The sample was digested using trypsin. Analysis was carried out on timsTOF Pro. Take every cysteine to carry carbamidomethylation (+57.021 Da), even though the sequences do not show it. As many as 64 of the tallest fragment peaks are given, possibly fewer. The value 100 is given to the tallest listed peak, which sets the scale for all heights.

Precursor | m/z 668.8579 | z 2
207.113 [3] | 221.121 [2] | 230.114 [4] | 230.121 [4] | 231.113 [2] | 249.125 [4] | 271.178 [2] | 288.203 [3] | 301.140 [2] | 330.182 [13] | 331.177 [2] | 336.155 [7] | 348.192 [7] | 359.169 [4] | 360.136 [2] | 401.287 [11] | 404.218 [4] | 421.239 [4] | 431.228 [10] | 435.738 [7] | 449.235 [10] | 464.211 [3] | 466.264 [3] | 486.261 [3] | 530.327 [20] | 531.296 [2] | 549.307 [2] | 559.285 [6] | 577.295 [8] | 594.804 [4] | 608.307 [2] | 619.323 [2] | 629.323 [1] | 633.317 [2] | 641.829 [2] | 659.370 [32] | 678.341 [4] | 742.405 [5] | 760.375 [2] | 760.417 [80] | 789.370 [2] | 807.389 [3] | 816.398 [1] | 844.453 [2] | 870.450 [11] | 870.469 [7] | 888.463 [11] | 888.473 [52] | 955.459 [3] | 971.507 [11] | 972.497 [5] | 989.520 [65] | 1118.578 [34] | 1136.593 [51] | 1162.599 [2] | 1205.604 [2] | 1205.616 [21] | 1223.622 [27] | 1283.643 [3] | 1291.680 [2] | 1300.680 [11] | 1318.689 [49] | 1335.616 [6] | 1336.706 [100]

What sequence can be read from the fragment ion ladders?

The precursor is at m/z 668.8579, its charge is 2+, and its neutral mass is 1335.701 Da.

y-ion series, C-terminus onward, starting at 19.018 (water plus a proton):
y2 288.203: +269.185 = a gap (could be L/I + R, in either order)
y3 401.287: +113.084 = L/I
y4 530.327: +129.040 = E
y5 659.370: +129.043 = E
y6 760.417: +101.047 = T
y7 888.473: +128.056 = Q
y8 989.520: +101.047 = T
y9 1136.593: +147.073 = F
y10 1223.622: +87.029 = S
Last y ion to whole peptide (MH+): 113.09 = L/I

b ions read from the N-terminal end; the starting point is a proton (1.007):
b? 348.192: +347.185 = unidentified residues
b? 449.235: +101.043 = T
b? 577.295: +128.060 = Q
b? 678.341: +101.046 = T
b? 807.389: +129.048 = E
b? 1162.599: +355.210 = unidentified residues
From the final b ion to the whole peptide (MH+ minus water): 156.10 = R

Joining the ladders at b 1162.599 and y 288.203: 113.09 = L/I

The matched peptide is ISFTQTEELLR, calculated mass 1335.703 Da. The masses do not tell L from I, so that choice is not read from the ladders.

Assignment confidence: 0.99
Explained peaks:
internal-TQ 230.11
y2-NH3 271.18
y2 288.20
b3-H2O 330.18
internal-SFT 336.16
b3 348.19
internal-TEE 360.14
y3 401.29
b4-H2O 431.23
y7-H2O(2+) 435.74
b4 449.24
internal-SFTQ 464.21
y8-H2O(2+) 486.26
y4 530.33
b5-H2O 559.29
b5 577.30
y5 659.37
b6 678.34
y6-H2O 742.41
y6 760.42
b7-H2O 789.37
b7 807.39
y7-H2O 870.47
y7 888.47
y8-H2O 971.51
y8-NH3 972.50
y8 989.52
y9-H2O 1118.58
y9 1136.59
b10 1162.60
y10-H2O 1205.62
y10 1223.62
precursor 1336.71